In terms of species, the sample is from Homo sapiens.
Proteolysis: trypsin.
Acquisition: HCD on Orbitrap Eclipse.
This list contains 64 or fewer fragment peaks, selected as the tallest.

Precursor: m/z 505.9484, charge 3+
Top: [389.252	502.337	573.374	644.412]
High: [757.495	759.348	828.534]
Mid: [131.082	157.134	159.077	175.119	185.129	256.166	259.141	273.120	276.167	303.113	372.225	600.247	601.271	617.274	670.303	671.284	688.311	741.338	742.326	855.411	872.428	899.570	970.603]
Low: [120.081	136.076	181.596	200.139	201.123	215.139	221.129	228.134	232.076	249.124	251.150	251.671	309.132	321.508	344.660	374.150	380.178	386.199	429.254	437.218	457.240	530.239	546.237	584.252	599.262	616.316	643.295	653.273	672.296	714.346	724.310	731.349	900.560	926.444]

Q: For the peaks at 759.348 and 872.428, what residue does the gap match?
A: The distance between the peaks is 113.080, which fits the residue mass of leucine or isoleucine (L/I), 113.084.

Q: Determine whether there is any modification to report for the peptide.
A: Yes, it has carbamidomethylation on C5.

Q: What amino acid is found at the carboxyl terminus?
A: Arginine, symbol R.

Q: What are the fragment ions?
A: 131.082 is a2 | 157.134 is internal AL-CO | 159.077 is b2 | 175.119 is y1 | 185.129 is internal AL | 200.139 is internal NL-CO | 215.139 is internal LT | 228.134 is internal NL | 232.076 is internal C(+57.02)A | 251.671 is y4++ | 256.166 is internal AAL | 259.141 is y2-NH3 | 273.120 is b3 | 276.167 is y2 | 303.113 is internal C(+57.02)AA | 372.225 is y3-NH3 | 374.150 is internal C(+57.02)AAA | 389.252 is y3 | 502.337 is y4 | 546.237 is b5 | 573.374 is y5 | 599.262 is b6-H2O | 600.247 is b6-NH3 | 617.274 is b6 | 644.412 is y6 | 670.303 is b7-H2O | 671.284 is b7-NH3 | 688.311 is b7 | 731.349 is a8 | 741.338 is b8-H2O | 742.326 is b8-NH3 | 757.495 is y7 | 759.348 is b8 | 828.534 is y8 | 855.411 is b9-NH3 | 872.428 is b9 | 899.570 is y9 | 926.444 is b10-NH3 | 970.603 is y10

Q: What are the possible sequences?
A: SANLC(+57.02)AAALAAILTR (0.99)

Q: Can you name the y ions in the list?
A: y1, y2, y3, y4, y5, y6, y7, y8, y9 and y10.

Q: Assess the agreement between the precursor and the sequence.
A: m/z calculated: 505.9486. Resulting error: -0.3 ppm.

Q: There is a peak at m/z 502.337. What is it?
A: The ion observed at m/z 502.337 is y4. It represents the last 4 residues (ILTR), charge 1+.